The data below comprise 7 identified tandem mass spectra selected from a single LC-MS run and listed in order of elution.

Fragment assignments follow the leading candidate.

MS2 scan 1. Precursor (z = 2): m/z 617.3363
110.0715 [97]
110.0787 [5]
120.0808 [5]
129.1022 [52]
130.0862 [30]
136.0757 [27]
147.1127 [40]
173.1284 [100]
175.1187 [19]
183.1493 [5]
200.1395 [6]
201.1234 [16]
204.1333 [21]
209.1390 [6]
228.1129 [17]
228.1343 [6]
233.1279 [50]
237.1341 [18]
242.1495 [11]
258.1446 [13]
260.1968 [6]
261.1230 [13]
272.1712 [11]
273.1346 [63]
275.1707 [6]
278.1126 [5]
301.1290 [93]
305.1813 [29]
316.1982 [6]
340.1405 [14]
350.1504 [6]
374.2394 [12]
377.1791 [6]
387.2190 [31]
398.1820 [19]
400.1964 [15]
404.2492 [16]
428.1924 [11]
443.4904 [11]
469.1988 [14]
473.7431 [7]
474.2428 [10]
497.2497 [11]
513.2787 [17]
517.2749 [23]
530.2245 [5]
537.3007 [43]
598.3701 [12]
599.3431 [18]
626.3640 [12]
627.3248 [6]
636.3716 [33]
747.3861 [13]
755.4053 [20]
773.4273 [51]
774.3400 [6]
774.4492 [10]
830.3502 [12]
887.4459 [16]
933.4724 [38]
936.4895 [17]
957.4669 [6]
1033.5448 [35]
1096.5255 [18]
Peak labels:
110.07	imm(H)
129.10	y(1)-H2O
130.09	y(1)-NH3
136.08	imm(Y)
147.11	y(1)
173.13	a(2)
200.14	internal NI-CO
201.12	b(2)
209.14	internal HV-CO
228.13	internal NI
233.13	internal PY-CO
237.13	internal HV
260.20	y(2)
261.12	internal PY
273.13	internal YH-CO
278.11	internal YN
301.13	internal YH
374.24	y(3)
377.18	internal VYN
387.22	y(6)^2+
398.18	internal PYH
400.20	internal YHV
497.25	internal PYHV
517.27	y(8)^2+
537.30	y(4)
636.37	y(5)
773.43	y(6)
936.49	y(7)
1033.54	y(8)
Best candidate: SLPYHVYNIK (confident, 99%)
Chemical formula: C59H88N14O15 | Order not fixed by the main ion series: S1-L2

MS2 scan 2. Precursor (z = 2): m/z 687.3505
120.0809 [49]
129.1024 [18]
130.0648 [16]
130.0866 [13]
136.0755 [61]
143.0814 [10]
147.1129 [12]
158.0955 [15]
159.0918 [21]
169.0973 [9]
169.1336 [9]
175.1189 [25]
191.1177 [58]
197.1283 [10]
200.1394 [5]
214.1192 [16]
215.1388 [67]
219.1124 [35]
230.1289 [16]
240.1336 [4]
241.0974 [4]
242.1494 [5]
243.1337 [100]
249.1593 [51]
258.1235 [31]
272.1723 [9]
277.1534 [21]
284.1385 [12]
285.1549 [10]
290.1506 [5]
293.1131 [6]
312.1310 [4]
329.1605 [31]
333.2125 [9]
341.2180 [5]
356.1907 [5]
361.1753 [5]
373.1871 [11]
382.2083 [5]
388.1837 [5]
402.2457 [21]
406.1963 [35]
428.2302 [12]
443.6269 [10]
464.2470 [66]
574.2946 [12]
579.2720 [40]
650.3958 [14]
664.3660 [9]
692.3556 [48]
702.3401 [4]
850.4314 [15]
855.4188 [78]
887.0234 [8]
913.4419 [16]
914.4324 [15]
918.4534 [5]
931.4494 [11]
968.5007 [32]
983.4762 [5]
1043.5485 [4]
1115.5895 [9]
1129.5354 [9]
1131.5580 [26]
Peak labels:
136.08	imm(Y)
175.12	y(1)
215.14	a(2)
243.13	b(2)
249.16	internal YL-CO
277.15	internal YL
293.11	internal EY
388.18	b(3)-H2O
406.20	b(3)
464.25	y(4)
579.27	y(5)
692.36	y(6)
855.42	y(7)
968.50	y(8)
1131.56	y(9)
Best candidate: LEYLYLDSTTR (confident, 99%)
Chemical formula: C62H96N14O21 | Order not fixed by the main ion series: L1-E2, S8-T10

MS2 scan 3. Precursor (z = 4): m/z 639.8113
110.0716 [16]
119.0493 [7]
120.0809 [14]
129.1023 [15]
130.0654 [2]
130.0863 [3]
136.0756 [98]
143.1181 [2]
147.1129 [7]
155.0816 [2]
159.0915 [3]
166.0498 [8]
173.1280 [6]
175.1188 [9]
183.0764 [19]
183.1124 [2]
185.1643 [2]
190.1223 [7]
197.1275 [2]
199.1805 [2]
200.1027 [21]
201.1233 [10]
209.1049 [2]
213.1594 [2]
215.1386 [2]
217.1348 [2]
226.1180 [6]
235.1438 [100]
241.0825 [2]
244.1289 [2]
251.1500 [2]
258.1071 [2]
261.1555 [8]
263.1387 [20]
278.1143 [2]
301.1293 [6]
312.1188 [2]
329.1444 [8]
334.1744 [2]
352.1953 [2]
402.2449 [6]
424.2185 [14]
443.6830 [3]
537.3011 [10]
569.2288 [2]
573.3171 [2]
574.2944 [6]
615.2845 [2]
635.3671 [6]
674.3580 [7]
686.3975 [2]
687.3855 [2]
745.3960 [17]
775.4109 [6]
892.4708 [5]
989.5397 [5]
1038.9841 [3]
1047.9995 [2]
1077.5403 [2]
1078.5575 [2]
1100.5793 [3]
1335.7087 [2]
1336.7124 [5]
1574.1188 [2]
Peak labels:
110.07	imm(H)
120.08	imm(F)
129.10	y(1)-H2O
130.09	y(1)-NH3
136.08	imm(Y)
147.11	y(1)
197.13	internal TL-H2O
200.10	internal AQ
209.10	internal HA
215.14	internal TL
235.14	a(2)
244.13	y(2)-NH3
251.15	internal HI
258.11	internal QE
261.16	y(2)
263.14	b(2)
278.11	internal YN
301.13	internal YH
329.14	internal AQE
334.17	b(3)
352.20	internal LTH
424.22	y(3)
537.30	y(4)
674.36	y(5)
775.41	y(6)
989.54	y(8)
1038.98	y(17)-NH3^2+
1100.58	y(9)-NH3
1335.71	y(11)
1336.71	y(11) 13C
Best candidate: YVAQEVDDYHAFQTLTHIYNK with an M+1 precursor (probable, 90%)
Chemical formula: C117H167N29O36 | Order not fixed by the main ion series: Y1-V2, Q4-H10, A11-Q13, T14-L15

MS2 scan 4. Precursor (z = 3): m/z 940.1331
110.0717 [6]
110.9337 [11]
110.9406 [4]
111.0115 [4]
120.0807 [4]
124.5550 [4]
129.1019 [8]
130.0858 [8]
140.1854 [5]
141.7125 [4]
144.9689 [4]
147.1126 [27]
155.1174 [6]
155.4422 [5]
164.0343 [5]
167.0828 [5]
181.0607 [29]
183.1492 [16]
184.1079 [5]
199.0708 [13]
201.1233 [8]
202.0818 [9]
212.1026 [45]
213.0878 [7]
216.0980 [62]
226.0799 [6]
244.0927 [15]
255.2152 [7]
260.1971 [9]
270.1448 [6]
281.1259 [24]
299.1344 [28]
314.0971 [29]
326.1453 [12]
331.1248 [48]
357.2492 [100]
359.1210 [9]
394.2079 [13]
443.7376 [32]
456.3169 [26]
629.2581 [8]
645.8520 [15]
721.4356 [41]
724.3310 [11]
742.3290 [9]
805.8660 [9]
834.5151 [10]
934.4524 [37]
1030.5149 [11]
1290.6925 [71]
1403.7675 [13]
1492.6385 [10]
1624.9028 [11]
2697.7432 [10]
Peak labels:
110.07	imm(H)
129.10	y(1)-H2O
130.09	y(1)-NH3
147.11	y(1)
184.11	internal PN-CO
199.07	b(2)-NH3
201.12	internal SL
202.08	internal NS
212.10	internal PN
213.09	internal DP
216.10	b(2)
244.09	internal QD
260.20	y(2)
281.13	internal PNS-H2O
299.13	internal PNS
314.10	b(3)-NH3
326.15	internal PNN
331.12	b(3)
357.25	y(3)
359.12	internal DQD
456.32	y(4)
629.26	b(6)
645.85	y(11)^2+
721.44	y(6)
724.33	b(7)-H2O
742.33	b(7)
834.52	y(7)
1290.69	y(11)
1403.77	y(12)
Best candidate: SQDPNSLSNLDQDLPNNMIHQVPIK with an M+1 precursor (probable, 90%)
Chemical formula: C119H193N35O42S | Order not fixed by the main ion series: S1-Q2, P4-S6, S8-D13, P15-M18, H20-Q21

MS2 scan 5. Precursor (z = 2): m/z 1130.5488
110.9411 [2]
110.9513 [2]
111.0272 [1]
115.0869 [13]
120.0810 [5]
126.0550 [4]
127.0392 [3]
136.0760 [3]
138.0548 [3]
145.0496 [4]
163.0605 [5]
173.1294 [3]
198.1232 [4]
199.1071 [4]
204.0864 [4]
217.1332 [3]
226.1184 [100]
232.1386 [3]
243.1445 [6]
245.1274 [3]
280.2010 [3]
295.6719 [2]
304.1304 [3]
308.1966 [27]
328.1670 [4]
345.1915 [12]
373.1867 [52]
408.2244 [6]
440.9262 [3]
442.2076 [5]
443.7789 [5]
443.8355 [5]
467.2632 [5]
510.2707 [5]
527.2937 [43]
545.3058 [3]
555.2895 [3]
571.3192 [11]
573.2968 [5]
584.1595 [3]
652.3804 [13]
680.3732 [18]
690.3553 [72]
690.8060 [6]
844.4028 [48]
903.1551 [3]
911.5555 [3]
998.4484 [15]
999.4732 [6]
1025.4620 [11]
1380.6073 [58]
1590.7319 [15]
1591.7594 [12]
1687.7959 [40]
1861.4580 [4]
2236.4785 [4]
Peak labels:
120.08	imm(F)
136.08	imm(Y)
173.13	a(2)
198.12	internal PQ-CO
199.11	internal PT
217.13	internal FP-CO
226.12	internal PQ
232.14	y(2)
245.13	internal FP
308.20	internal PPI
373.19	internal PQF
408.22	b(4)-H2O
510.27	y(5)-NH3
527.29	y(5)
545.31	a(5)
555.29	b(5)-H2O
573.30	b(5)
680.37	internal PQFPPI
690.36	y(6)
690.81	y(12)^2+
844.40	y(15)^2+
1025.46	y(9)
1380.61	y(12)
1590.73	y(14)
1687.80	y(15)
Best candidate: SIPQFPPIPEEGYDYPPTGR (probable, 90%)
Chemical formula: C105H150N24O32 | Order not fixed by the main ion series: S1-F5, P7-I8, P9-E11, G12-D14, P16-T18, G19-R20

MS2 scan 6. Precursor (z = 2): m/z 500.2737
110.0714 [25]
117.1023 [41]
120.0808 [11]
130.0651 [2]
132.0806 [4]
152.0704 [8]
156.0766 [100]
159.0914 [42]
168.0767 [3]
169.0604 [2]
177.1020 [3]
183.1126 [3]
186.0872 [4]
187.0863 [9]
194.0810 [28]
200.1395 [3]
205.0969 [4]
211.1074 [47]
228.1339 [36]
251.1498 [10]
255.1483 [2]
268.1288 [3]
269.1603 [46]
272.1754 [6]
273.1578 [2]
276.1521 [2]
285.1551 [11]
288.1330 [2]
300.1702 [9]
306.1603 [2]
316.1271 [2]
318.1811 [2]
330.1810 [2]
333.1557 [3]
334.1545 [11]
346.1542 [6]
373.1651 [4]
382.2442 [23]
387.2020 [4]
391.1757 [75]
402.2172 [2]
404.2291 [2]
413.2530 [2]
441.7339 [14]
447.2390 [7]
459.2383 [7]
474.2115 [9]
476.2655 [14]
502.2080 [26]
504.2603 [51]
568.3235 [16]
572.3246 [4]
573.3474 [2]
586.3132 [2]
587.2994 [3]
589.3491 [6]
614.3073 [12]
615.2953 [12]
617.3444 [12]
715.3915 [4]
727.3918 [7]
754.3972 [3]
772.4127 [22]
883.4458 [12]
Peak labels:
110.07	imm(H)
120.08	imm(F)
156.08	y(1)
159.09	imm(W)
177.10	internal GF-CO
186.09	internal QG
200.14	a(2)
205.10	internal GF
211.11	b(2)-NH3
228.13	b(2)
251.15	y(2)-H2O
268.13	b(3)-NH3
269.16	y(2)
272.18	internal WL-CO
285.16	b(3)
300.17	internal WL
306.16	internal FW-CO
333.16	internal QGF
334.15	internal FW
382.24	y(3)
391.18	internal GFW
413.25	internal WLI
447.24	internal FWL
504.26	internal GFWL
568.32	y(4)
715.39	y(5)
772.41	y(6)
883.45	y(7)-NH3
Best candidate: VQGFWLIH (confident, 99%)
Chemical formula: C50H70N12O10 | Order not fixed by the main ion series: V1-Q2

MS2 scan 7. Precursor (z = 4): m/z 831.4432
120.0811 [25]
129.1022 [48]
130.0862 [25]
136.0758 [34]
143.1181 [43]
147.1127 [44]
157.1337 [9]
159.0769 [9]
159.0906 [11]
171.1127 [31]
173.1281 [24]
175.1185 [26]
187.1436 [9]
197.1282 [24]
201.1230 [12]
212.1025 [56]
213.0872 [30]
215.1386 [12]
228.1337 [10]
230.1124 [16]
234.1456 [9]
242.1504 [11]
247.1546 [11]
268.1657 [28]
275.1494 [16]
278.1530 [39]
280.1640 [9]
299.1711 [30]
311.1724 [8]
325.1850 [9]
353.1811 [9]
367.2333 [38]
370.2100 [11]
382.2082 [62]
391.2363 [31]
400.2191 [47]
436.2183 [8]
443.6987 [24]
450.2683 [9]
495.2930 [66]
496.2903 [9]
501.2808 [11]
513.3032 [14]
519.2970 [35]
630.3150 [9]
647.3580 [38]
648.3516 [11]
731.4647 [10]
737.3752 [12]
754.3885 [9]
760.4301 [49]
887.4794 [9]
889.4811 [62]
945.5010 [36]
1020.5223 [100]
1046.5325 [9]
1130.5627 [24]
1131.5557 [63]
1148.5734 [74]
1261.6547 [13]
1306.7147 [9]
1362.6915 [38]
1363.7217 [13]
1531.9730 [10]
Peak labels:
129.10	a(1)
130.09	y(1)-NH3
147.11	y(1)
159.08	internal SA
187.14	internal TL-CO
197.13	internal TL-H2O
212.10	internal QT-H2O
213.09	internal DP
215.14	internal TL
230.11	internal QT
242.15	internal IQ
278.15	y(2)
370.21	internal LQQ
391.24	y(3)
496.29	b(8)^2+
501.28	y(4)-H2O
519.30	y(4)
647.36	y(5)
737.38	y(12)-NH3^2+
760.43	y(6)
889.48	y(7)
1020.52	y(8)
1130.56	y(9)-H2O
1131.56	y(9)-NH3
1148.57	y(9)
1261.65	y(10)
1362.69	y(11)
Best candidate: (+43.01)-IHRVKRSASDDPSRAIQTLQMELQQIMK (probable, 90%)
Chemical formula: C139H240N46O44S2 | Order not fixed by the main ion series: I1-A8, S9-Q17

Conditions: Sampled organism(s): Homo sapiens. Fragmentation = HCD.